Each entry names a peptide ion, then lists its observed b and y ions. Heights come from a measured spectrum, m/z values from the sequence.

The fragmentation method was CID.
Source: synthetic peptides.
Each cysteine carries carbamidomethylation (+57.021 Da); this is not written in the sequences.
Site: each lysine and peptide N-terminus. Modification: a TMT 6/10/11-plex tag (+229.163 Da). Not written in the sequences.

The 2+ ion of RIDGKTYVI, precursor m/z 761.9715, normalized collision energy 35
mz 231.1703 intens 30 [y2+], mz 386.2713 intens 70 [b1+],
mz 394.2336 intens 80 [y3+], mz 499.3554 intens 50 [b2+],
mz 512.7974 intens 10 [y7++], mz 514.8345 intens 50 [b5++],
mz 565.3583 intens 70 [b6++], mz 569.3395 intens 20 [y8++],
mz 614.3823 intens 999 [b3+], mz 646.8900 intens 220 [b7++],
mz 671.4038 intens 40 [b4+], mz 696.4242 intens 649 [b8++],
mz 852.5392 intens 10 [y5+], mz 909.5607 intens 659 [y6+],
mz 1024.5876 intens 50 [y7+], mz 1129.7094 intens 110 [b6+],
mz 1137.6716 intens 50 [y8+], mz 1292.7727 intens 20 [b7+]

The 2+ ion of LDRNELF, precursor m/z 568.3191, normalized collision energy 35
mz 166.0863 intens 20 [y1+], mz 279.1703 intens 40 [y2+],
mz 343.2543 intens 80 [b1+], mz 364.7163 intens 230 [b4++],
mz 408.2129 intens 10 [y3+], mz 429.2375 intens 999 [b5++],
mz 458.2812 intens 430 [b2+], mz 485.7796 intens 529 [b6++],
mz 522.2559 intens 10 [y4+], mz 614.3823 intens 40 [b3+],
mz 678.3569 intens 330 [y5+], mz 728.4252 intens 50 [b4+],
mz 793.3839 intens 90 [y6+], mz 857.4678 intens 30 [b5+],
mz 970.5519 intens 40 [b6+]

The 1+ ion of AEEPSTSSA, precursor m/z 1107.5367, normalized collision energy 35
mz 430.2499 intens 330 [b2+], mz 549.2515 intens 100 [y6+],
mz 559.2925 intens 999 [b3+], mz 656.3453 intens 70 [b4+],
mz 743.3773 intens 150 [b5+], mz 844.4250 intens 250 [b6+],
mz 931.4570 intens 320 [b7+], mz 1018.4890 intens 310 [b8+]

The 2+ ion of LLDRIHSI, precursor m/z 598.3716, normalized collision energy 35
mz 219.1339 intens 20 [y2+], mz 343.2543 intens 230 [b1+],
mz 356.1928 intens 110 [y3+], mz 364.2368 intens 180 [b4++],
mz 370.7061 intens 130 [y6++], mz 420.7789 intens 40 [b5++],
mz 427.2481 intens 20 [y7++], mz 456.3383 intens 150 [b2+],
mz 469.2769 intens 60 [y4+], mz 489.3083 intens 549 [b6++],
mz 532.8243 intens 410 [b7++], mz 571.3653 intens 999 [b3+],
mz 625.3780 intens 709 [y5+], mz 727.4664 intens 110 [b4+],
mz 740.4050 intens 130 [y6+], mz 840.5505 intens 70 [b5+],
mz 853.4890 intens 320 [y7+], mz 977.6094 intens 40 [b6+]

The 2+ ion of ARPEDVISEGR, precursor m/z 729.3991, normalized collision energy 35
mz 232.1404 intens 150 [y2+], mz 301.2073 intens 30 [b1+],
mz 361.1830 intens 10 [y3+], mz 399.7190 intens 50 [b5++],
mz 448.2150 intens 20 [y4+], mz 449.2532 intens 20 [b6++],
mz 457.3084 intens 110 [b2+], mz 501.2485 intens 10 [y9++],
mz 505.7953 intens 20 [b7++], mz 549.3113 intens 20 [b8++],
mz 554.3612 intens 10 [b3+], mz 561.2991 intens 30 [y5+],
mz 579.2991 intens 20 [y10++], mz 613.8326 intens 80 [b9++],
mz 642.3433 intens 100 [b10++], mz 660.3675 intens 999 [y6+],
mz 683.4038 intens 200 [b4+], mz 775.3945 intens 190 [y7+],
mz 798.4307 intens 979 [b5+], mz 897.4991 intens 30 [b6+],
mz 1001.4898 intens 240 [y9+], mz 1010.5832 intens 60 [b7+],
mz 1097.6152 intens 30 [b8+], mz 1226.6578 intens 330 [b9+],
mz 1283.6793 intens 90 [b10+]

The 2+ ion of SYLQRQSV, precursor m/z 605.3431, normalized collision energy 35
mz 205.1183 intens 40 [y2+], mz 317.2022 intens 130 [b1+],
mz 333.1768 intens 30 [y3+], mz 439.2583 intens 839 [b5++],
mz 447.2456 intens 80 [y7++], mz 480.2656 intens 260 [b2+],
mz 489.2780 intens 220 [y4+], mz 503.2876 intens 310 [b6++],
mz 546.8036 intens 999 [b7++], mz 593.3496 intens 519 [b3+],
mz 617.3365 intens 80 [y5+], mz 721.4082 intens 490 [b4+],
mz 730.4206 intens 190 [y6+], mz 877.5093 intens 80 [b5+],
mz 893.4839 intens 200 [y7+]